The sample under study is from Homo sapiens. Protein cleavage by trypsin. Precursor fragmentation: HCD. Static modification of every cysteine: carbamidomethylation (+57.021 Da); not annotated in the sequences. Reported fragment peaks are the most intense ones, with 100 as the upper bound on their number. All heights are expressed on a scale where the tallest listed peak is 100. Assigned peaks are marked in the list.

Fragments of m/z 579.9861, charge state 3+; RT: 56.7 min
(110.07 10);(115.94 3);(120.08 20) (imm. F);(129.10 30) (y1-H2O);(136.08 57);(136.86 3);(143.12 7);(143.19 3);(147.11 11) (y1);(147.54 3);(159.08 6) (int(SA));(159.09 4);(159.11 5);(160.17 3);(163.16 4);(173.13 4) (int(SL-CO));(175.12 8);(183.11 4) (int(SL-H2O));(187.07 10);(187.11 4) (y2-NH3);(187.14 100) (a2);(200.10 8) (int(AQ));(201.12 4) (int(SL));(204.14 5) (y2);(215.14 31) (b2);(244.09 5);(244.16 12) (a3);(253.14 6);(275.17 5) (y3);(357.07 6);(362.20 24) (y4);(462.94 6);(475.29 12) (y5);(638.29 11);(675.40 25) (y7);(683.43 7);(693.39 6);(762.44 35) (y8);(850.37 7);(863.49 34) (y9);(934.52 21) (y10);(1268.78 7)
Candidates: {"TLGFSVAQATSSLISAGK": 0.99}
Mods: none | Elemental formula: C76H128N20O26 | Calculated mass: 1736.9309 Da | Observed mass: 1736.936 Da | Residues whose order the peaks leave open: T1-L2, G3-Q8, S12-L13